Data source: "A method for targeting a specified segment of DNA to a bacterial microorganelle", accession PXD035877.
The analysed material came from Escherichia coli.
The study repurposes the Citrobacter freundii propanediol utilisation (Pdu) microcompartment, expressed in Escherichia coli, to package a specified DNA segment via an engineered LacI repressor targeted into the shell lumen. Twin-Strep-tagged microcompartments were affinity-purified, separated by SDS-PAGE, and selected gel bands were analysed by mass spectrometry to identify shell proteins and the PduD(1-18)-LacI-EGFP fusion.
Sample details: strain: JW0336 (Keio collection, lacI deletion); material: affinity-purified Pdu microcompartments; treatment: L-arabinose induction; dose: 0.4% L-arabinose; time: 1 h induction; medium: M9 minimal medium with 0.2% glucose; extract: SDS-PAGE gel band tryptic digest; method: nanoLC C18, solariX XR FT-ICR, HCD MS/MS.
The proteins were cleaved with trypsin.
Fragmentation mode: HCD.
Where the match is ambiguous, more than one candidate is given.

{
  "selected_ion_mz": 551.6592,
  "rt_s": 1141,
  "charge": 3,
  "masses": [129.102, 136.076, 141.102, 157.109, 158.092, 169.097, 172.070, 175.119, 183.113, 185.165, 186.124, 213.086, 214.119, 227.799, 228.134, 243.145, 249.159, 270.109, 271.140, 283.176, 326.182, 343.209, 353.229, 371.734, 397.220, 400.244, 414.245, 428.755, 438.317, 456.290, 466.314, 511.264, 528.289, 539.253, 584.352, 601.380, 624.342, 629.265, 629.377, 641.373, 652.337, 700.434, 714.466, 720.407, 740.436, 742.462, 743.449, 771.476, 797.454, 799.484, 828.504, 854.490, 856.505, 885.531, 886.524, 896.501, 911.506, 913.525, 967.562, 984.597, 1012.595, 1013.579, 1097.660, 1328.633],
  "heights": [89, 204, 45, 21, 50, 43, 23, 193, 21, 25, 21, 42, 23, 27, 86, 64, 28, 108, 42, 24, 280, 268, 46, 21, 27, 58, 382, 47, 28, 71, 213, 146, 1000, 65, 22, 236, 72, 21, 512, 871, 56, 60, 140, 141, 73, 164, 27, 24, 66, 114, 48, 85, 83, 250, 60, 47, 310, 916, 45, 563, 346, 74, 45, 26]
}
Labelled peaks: 175.119 = y1; 343.209 = y3; 414.245 = y4; 528.289 = y5; 641.373 = y6; 740.436 = y7; 854.490 = y9; 911.506 = y10; 353.229 = b3; 466.314 = b4; 629.377 = b5; 742.462 = b6; 371.734 = b6^2; 799.484 = b7; 400.244 = b7^2; 856.505 = b8; 428.755 = b8^2; 913.525 = b9; 1012.595 = b10; 157.109 = y1-H2O; 158.092 = y1-NH3; 326.182 = y3-NH3; 397.220 = y4-NH3; 511.264 = y5-NH3; 624.342 = y6-NH3; 896.501 = b9-NH3; 438.317 = a4; 601.380 = a5; 714.466 = a6; 828.504 = a8; 885.531 = a9; 984.597 = a10; 141.102 = internal AP-CO; 169.097 = internal AP; 172.070 = internal GGG; 214.119 = internal GGV; 228.134 = internal IN; 271.140 = internal GGGV; 136.076 = imm(Y)
Likeliest peptide: RPVLYLGGGVINAPAR
ID confidence: near certain, 99%
Also possible: none found
Modified residues: none; Calculated monoisotopic mass: 1651.9522 Da; Precursor mass error: +2.2 ppm; Taxon: Escherichia coli; Measured neutral mass: 1651.956 Da; Stretches of unproven order: R1-V3, P14-A15